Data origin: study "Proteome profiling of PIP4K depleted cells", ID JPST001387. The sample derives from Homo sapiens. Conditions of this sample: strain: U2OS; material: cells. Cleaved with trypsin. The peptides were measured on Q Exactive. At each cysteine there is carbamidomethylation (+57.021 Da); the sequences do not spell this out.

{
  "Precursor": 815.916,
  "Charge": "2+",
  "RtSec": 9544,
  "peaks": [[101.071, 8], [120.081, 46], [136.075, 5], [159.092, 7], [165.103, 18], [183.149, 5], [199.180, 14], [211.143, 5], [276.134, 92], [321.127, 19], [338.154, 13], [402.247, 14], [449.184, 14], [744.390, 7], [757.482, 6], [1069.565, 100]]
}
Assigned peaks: 101.071 (Q immonium), 120.081 (F immonium), 183.149 (IP-CO internal), 211.143 (IP internal), 276.134 (FQ internal), 321.127 (b2), 402.247 (y3), 449.184 (b3), 1069.565 (y9)
Sequence: [Acetyl]-MFQIPVENLDNIR
Assignment confidence: 90%
PTMs: acetylation on the N-terminus | Monoisotopic mass: 1629.8185 Da | Backbone bonds with an ion: 4 of 12 | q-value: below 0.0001 | Species: Homo sapiens | Stretches of unproven order: M1-F2, P5-D10, N11-R13